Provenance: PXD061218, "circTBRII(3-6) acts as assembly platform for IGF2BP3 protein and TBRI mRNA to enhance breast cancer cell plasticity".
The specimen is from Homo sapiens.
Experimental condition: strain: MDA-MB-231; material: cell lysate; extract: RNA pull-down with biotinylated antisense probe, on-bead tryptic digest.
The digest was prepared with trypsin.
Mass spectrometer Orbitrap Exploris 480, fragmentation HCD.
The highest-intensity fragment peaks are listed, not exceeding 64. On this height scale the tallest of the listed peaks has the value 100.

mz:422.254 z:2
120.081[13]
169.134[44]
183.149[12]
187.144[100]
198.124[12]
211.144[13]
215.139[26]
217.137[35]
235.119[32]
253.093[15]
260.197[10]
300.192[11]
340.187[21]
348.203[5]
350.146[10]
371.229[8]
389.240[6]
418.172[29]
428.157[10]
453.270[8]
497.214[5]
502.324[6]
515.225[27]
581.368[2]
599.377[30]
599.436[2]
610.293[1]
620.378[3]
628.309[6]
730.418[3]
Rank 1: IMPLELK 99%
Cleavages seen: 5 of 6
Protein match: DNA replication ATP-dependent helicase/nuclease DNA2 (DNA2, P51530)
Protein positions: 294-300
Measured neutral mass: 842.493 Da
Assigned peaks:
120.081[13] <none>
169.134[44] <none>
183.149[12] <none>
187.144[100] <none>
198.124[12] <none>
211.144[13] <none>
215.139[26] <none>
217.137[35] <a2>
235.119[32] <none>
253.093[15] <none>
260.197[10] <y2>
300.192[11] <y5^2+>
340.187[21] <internal-PLE>
348.203[5] <none>
350.146[10] <none>
371.229[8] <y3-H2O>
389.240[6] <y3>
418.172[29] <none>
428.157[10] <none>
453.270[8] <internal-PLEL>
497.214[5] <none>
502.324[6] <y4>
515.225[27] <none>
581.368[2] <y5-H2O>
599.377[30] <y5>
599.436[2] <none>
610.293[1] <none>
620.378[3] <none>
628.309[6] <none>
730.418[3] <y6>